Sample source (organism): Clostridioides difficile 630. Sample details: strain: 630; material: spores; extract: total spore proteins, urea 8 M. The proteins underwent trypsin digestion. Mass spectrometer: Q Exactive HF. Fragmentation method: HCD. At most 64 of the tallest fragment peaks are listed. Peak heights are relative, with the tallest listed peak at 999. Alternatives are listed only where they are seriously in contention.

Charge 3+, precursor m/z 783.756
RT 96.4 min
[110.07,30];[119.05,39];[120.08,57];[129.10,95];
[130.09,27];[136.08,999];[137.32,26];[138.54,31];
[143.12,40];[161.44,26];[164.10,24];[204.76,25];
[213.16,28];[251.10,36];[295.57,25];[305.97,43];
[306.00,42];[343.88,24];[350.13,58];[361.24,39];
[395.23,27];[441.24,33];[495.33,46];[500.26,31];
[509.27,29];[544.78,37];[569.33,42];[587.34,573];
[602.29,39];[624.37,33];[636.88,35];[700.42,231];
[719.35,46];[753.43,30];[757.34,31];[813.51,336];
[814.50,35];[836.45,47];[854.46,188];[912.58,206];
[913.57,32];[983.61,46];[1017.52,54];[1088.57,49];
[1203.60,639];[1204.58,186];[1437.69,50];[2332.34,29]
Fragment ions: none
Candidate: no peptide assigned
Precursor neutral mass: 2348.246 Da